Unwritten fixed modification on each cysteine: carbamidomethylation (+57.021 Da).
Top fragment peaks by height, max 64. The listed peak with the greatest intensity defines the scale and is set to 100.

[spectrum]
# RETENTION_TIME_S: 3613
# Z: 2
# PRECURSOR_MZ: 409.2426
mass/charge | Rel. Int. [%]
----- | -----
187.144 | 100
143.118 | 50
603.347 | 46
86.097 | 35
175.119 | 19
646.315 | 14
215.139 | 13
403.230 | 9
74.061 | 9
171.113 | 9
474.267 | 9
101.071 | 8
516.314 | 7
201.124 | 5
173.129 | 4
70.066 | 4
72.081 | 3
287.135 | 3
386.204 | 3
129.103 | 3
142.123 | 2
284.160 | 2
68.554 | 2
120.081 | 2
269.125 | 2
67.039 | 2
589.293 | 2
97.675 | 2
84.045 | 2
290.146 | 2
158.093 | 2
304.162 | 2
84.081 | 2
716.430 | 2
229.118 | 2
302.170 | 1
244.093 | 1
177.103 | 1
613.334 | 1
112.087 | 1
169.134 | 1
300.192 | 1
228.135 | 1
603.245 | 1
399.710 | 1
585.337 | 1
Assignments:
175.119,y1
304.162,y2
403.230,y3
516.314,y4
603.347,y5
716.430,y6
215.139,b2
302.170,b3
158.093,y1-NH3
287.135,y2-NH3
386.204,y3-NH3
585.337,y5-H2O
284.160,b3-H2O
74.061,a1
187.144,a2
173.129,internal LS-CO
201.124,internal LS
229.118,internal VE
300.192,internal SLV
72.081,immonium V
84.045,immonium E-H2O
86.097,immonium L/I
112.087,immonium R-NH3
Sequence: TLSLVER
ID confidence: confident
Mods: none; Calculated monoisotopic mass: 816.4705 Da; Intensity explained: 69%; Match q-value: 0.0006; Measured neutral mass: 816.471 Da; Order not fixed by the main ion series: none
Likely interfering peptide: GLGDALDR (2+), giving b2 171.113, b3 228.135, y2 290.146, y4 474.267, y5 589.293, y6 646.315

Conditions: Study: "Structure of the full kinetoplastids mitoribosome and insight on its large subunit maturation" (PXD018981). The study covers Leishmania tarentolae and Trypanosoma cruzi cruzi. Protease: trypsin. Instrument: Q Exactive; fragmentation: HCD.